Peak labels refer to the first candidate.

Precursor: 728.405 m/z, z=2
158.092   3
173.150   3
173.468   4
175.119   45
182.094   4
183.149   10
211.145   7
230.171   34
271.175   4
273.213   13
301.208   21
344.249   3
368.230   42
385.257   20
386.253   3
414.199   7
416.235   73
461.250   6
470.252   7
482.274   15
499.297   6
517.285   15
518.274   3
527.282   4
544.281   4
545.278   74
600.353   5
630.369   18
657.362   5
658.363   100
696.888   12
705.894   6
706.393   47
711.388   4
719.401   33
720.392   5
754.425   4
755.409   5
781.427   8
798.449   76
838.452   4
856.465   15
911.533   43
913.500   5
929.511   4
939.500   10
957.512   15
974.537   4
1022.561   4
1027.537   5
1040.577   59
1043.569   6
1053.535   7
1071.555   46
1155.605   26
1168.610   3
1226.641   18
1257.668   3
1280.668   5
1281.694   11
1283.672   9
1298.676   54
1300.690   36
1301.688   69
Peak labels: y1-NH3+ 158.092, y1+ 175.119, internal LP-CO 183.149, internal LP 211.145, intact tag 230.171, y2-NH3+ 271.175, a1+ 273.213, b1+ 301.208, y3-NH3+ 368.230, y3+ 385.257, internal PTTN 414.199, b2+ 416.235, y4-NH3+ 482.274, y4+ 499.297, a3+ 517.285, b3+ 545.278, y5+ 600.353, a4+ 630.369, b4+ 658.363, precursor-H2O++ 719.401, b5+ 755.409, y7-NH3+ 781.427, y7+ 798.449, b6-H2O+ 838.452, b6+ 856.465, y8+ 911.533, a7+ 929.511, b7-H2O+ 939.500, b7+ 957.512, y9-H2O+ 1022.561, y9+ 1040.577, b8-H2O+ 1053.535, b8+ 1071.555, y10+ 1155.605, b9+ 1168.610, b10+ 1281.694
Candidates:
  [+229.1629]-ADELPTTNPIR (confidence 99%)
Theoretical neutral mass: 1454.7932 Da
Share of listed intensity explained: 72%
Bond coverage: 10 of 10
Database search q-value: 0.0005
Species: Chlamydomonas reinhardtii
Observed mass: 1454.795 Da
Residues the ladder does not order: none

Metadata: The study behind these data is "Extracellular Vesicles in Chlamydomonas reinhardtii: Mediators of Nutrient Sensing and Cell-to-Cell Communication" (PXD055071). The sample was taken from Chlamydomonas reinhardtii. Experimental condition: material: extracellular vesicles from culture medium. Digestion was done with trypsin. The peptide ions were fragmented by HCD; the mass spectrometer was Orbitrap Fusion.